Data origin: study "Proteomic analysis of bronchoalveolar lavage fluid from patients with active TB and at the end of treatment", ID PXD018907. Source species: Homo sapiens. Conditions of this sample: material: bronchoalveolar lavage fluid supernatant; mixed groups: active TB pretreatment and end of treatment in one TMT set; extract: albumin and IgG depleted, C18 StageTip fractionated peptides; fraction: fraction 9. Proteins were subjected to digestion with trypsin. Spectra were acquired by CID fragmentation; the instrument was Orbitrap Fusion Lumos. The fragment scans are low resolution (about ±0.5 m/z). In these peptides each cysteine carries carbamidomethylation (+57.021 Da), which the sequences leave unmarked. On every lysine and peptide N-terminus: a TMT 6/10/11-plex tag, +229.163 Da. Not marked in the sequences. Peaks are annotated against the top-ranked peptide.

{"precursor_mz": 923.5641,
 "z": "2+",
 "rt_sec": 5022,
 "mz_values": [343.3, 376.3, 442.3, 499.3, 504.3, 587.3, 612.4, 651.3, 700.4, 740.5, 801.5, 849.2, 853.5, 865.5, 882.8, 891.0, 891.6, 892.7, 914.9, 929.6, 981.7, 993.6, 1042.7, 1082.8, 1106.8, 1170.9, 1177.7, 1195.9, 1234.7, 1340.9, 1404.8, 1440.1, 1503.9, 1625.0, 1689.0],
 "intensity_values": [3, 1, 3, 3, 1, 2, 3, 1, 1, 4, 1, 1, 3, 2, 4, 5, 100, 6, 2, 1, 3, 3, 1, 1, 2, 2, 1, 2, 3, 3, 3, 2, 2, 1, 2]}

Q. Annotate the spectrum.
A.
| m/z | ion |
|---|---|
| 376.3 | y1 +K |
| 504.3 | y2 +Q |
| 651.3 | y3 +M(+15.99) |
| 865.5 | y5 +TL |
| 993.6 | y6 +Q |
| 1106.8 | y7 +I |
| 1234.7 | y8 +Q |
| 1404.8 | y10 +GI |
| 1503.9 | y11 +V |
| 343.3 | b1 +L |
| 442.3 | b2 +V |
| 499.3 | b3 +G |
| 612.4 | b4 +I |
| 740.5 | b5 +Q |
| 853.5 | b6 +I |
| 981.7 | b7 +Q |
| 1177.7 | b9-H2O |

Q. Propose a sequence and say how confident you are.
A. LVGIQIQTLM(+15.99)QK
Est. probability: 0.99